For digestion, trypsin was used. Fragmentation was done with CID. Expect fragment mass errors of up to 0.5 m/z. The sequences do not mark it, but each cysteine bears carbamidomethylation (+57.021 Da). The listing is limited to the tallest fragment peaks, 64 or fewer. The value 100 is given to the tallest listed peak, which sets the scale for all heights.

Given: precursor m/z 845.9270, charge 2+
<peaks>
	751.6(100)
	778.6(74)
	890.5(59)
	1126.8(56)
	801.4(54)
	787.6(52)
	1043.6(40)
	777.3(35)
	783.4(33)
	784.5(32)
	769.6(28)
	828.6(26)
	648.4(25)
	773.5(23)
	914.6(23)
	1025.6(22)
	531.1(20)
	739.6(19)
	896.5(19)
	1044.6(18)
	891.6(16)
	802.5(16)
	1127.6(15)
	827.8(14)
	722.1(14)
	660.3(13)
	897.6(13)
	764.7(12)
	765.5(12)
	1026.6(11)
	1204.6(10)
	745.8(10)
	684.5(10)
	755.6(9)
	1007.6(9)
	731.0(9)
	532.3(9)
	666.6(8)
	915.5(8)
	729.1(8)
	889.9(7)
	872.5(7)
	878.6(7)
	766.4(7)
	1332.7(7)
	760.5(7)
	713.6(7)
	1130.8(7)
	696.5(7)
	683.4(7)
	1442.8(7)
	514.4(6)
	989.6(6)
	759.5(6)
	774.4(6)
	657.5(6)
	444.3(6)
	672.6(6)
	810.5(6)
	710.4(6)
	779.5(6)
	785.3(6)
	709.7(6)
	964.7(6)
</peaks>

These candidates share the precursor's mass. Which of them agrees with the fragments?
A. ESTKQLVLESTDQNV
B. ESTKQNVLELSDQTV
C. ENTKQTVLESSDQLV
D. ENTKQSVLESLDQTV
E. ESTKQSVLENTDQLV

Best fit: C
Matched fragment ions of the b and y series: 3 for A, 2 for B, 12 for C, 2 for D and 5 for E.

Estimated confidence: very strong
Peak annotations: y6 at 648.4, b6-18 at 684.5, b13(2+) at 731.0, y7-18 at 759.5, y7-17 at 760.5, y7 at 777.3, b7-18 at 783.4, b14(2+) at 787.6, b7 at 801.4, b7 13C at 802.5, y8-18 at 872.5, y8 at 890.5, y8 13C at 891.6, b8-18 at 896.5, b8-18 13C at 897.6, b8 at 914.6, b8 13C at 915.5, y9 at 989.6, b9-18 at 1025.6, b9 at 1043.6, b9 13C at 1044.6, b12 at 1332.7, b13-18 at 1442.8